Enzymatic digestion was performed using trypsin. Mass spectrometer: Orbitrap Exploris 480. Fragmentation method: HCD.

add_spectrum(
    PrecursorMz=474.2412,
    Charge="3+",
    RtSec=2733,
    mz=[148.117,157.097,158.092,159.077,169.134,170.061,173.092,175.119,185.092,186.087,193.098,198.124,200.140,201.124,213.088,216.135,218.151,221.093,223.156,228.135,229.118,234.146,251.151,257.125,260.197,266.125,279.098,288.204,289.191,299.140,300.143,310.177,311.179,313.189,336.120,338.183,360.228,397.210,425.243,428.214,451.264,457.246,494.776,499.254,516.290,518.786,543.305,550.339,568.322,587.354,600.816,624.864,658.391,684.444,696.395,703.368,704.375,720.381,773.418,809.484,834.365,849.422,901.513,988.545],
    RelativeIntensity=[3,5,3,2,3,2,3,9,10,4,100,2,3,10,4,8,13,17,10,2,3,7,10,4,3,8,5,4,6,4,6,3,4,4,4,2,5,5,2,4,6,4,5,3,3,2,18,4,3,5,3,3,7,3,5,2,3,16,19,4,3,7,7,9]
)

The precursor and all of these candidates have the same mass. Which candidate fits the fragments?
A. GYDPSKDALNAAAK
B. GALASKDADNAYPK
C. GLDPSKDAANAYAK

Answer: A
Matched b and y ions by option: 15 for A, 1 for B and 2 for C.

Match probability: 99%
Labelled peaks:
  218.151 y2+
  289.191 y3+
  360.228 y4+
  587.354 y6+
  658.391 y7+
  773.418 y8+
  901.513 y9+
  451.264 y9++
  988.545 y10+
  494.776 y10++
  543.305 y11++
  600.816 y12++
  221.093 b2+
  336.120 b3+
  834.365 b8+
  200.140 y2-H2O+
  201.124 y2-NH3+
  457.246 y5-NH3+
  193.098 a2+
  157.097 internal PS-CO
  158.092 internal NA-CO
  185.092 internal PS
  186.087 internal NA
  198.124 internal SK-H2O
  213.088 internal DP
  216.135 internal SK
  228.135 internal LN
  257.125 internal NAA
  279.098 internal YD
  313.189 internal PSK
  428.214 internal DPSK
  499.254 internal PSKDA
Probable co-eluting peptide: HLSLVYSK (2+), giving y2+ 234.146, b2+ 251.151, b3+ 338.183, y3+ 397.210, b5+ 550.339, y6+ 696.395, y7+ 809.484